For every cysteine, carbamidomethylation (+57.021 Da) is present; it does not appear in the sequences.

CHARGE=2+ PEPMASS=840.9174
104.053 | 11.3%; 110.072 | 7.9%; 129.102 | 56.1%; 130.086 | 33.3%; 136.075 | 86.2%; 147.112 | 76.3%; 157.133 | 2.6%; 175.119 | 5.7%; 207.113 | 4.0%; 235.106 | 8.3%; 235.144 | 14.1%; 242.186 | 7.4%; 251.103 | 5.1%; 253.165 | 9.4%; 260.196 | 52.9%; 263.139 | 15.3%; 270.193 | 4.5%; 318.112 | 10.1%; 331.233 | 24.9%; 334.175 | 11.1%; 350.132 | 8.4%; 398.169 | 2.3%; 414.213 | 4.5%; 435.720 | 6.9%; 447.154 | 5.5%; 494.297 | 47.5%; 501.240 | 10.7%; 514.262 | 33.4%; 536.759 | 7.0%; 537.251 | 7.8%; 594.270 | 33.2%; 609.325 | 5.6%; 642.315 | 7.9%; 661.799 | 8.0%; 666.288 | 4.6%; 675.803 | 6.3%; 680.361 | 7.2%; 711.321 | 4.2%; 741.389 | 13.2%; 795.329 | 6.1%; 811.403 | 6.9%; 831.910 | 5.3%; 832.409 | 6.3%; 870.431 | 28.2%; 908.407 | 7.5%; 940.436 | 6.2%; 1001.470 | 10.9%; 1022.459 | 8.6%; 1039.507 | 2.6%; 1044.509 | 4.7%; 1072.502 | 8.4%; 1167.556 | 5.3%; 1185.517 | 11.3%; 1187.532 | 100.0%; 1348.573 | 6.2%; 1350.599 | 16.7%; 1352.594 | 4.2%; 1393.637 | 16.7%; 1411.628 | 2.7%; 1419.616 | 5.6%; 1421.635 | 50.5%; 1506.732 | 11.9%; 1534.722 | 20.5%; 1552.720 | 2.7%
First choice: LREDQVEMADYALK
Confidence: high, 99%
PTMs: none; Elemental formula: C72H117N19O25S; Error: +0.8 ppm; Explained intensity: 86%; Bond coverage: 11 of 13; Organism: Homo sapiens; Neutral mass: 1679.820 Da; Order taken from the database: L1-R2, E3-D4
Fragment annotation: 104.05 = imm. M, 129.10 = y1-H2O, 130.09 = y1-NH3, 136.08 = imm. Y, 147.11 = y1, 207.11 = int. YA-CO, 235.11 = int. YA, 242.19 = y2-H2O, 253.17 = b2-NH3, 260.20 = y2, 270.19 = b2, 318.11 = int. MAD, 331.23 = y3, 350.13 = int. ADY, 435.72 = b7 2+, 447.15 = int. EMAD, 494.30 = y4, 501.24 = b8 2+, 514.26 = b4, 536.76 = b9 2+, 594.27 = b10 2+, 609.33 = y5, 642.32 = b5, 675.80 = b11 2+, 680.36 = y6, 711.32 = b12 2+, 741.39 = b6, 811.40 = y7, 831.91 = parent-H2O 2+, 832.41 = parent-NH3 2+, 870.43 = b7, 940.44 = y8, 1001.47 = b8, 1039.51 = y9, 1044.51 = a9, 1072.50 = b9, 1187.53 = b10, 1350.60 = b11, 1393.64 = y12-H2O, 1411.63 = y12, 1421.64 = b12, 1506.73 = a13, 1534.72 = b13

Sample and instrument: Sample source (organism): Homo sapiens. Experimental condition: material: ejaculated spermatozoa. Digestion: trypsin. The technique used to fragment the peptides was HCD.